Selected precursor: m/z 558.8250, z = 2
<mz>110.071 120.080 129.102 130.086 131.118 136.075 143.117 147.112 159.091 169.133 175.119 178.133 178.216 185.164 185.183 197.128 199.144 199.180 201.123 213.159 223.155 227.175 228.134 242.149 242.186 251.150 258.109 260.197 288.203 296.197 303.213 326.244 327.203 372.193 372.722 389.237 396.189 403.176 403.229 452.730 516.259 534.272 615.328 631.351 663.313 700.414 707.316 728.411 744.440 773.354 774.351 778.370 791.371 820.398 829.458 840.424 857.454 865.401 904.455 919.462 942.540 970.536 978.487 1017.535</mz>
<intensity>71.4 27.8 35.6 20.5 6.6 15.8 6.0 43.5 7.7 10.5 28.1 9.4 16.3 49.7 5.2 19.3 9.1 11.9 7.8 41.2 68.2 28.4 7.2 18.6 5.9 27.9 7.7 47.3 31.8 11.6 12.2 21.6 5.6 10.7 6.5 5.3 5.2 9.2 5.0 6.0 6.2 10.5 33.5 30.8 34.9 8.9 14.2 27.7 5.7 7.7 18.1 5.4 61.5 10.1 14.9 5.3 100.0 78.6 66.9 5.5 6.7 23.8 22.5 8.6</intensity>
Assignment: RMDLVLELK
Estimated probability: 99%
Elemental formula: C49H89N13O14S; Monoisotopic mass: 1115.6373 Da; Bonds covered: 6 of 8; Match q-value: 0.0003; Protein match: Inositol 1,4,5-trisphosphate-gated calcium channel ITPR1 (ITPR1, Q14643); Location: 2089-2097; Species: Homo sapiens; Precursor neutral mass: 1115.635 Da; Order not shown by the fragments: R1-D3
Fragment annotation: b7 (857.454); y2 (260.197); y1 (147.112); y1-H2O (129.102); b5 (615.328); b6 (728.411); b8 (970.536); internal LVL (326.244); y1-NH3 (130.086); a7 (829.458); b3 (403.176); a6 (700.414); y8-H2O (942.540); b4 (516.259); y2-H2O (242.186); y3 (389.237); b7-NH3 (840.424)

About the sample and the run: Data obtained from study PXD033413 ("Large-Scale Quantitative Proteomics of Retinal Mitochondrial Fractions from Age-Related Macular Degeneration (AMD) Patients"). Sample source (organism): Homo sapiens. Label-free quantitative proteomics of organelle (mitochondria)-enriched fractions of retinal pigment epithelium from human donor eyes, comparing donors without AMD (Minnesota Grading System stage 1) with donors with early AMD (stage 2). The aim is to find dysregulation of the RPE mitochondrial proteome during the transition from healthy aging to early AMD. Proteins were cut into peptides with trypsin. Spectra were acquired on Orbitrap Fusion Lumos.